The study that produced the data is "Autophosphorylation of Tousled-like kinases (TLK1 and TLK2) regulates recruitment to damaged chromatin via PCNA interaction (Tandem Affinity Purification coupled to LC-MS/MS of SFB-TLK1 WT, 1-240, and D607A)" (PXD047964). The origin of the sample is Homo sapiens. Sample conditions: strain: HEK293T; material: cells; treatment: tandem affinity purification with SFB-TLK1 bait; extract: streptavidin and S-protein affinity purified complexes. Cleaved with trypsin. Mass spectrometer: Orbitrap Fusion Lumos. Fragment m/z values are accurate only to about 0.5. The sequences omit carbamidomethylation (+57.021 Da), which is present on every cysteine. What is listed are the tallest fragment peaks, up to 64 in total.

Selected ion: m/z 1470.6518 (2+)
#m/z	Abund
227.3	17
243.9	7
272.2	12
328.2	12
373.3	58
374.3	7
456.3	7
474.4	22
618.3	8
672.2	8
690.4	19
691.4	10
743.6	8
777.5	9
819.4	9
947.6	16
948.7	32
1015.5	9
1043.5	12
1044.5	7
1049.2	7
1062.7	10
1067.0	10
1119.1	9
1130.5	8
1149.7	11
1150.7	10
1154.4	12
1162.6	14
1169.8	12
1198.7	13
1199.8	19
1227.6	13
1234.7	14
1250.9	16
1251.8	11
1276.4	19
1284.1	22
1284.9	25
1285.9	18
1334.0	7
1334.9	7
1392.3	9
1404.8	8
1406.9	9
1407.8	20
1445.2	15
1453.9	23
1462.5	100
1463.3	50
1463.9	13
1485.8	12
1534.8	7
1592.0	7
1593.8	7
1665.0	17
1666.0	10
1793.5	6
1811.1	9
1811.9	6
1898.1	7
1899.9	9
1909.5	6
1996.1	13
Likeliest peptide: ASTNNESSN[+0.9840]HSFGSLGSLSDKESETPEK (0.50); ASTNN[+0.9840]ESSNHSFGSLGSLSDKESETPEK (0.35); ASTN[+0.9840]NESSNHSFGSLGSLSDKESETPEK (0.05)
From protein: Serine/threonine-protein kinase tousled-like 1 (TLK1, Q9UKI8) | Protein positions: 87-114 | Organism: Homo sapiens
Fragment annotation, assuming the first: y(3) 373.3, y(4) 474.4, y(24)++ 1284.1, y(6) 690.4, y(8) 947.6, y(22)++ 1162.6, b(23)++ 1169.8, b(10) 1043.5, y(10) 1149.7, y(9) 1062.7, y(10) isotope 1150.7, y(6) isotope 691.4, a(10) 1015.5, y(7) 819.4, y(17) 1811.1, y(13) 1406.9, y(21)++ 1119.1, b(11) 1130.5, y(6)-H2O 672.2, y(18) 1898.1, y(4)-H2O 456.3, b(16) 1592.0, b(15) 1534.8, y(17) isotope 1811.9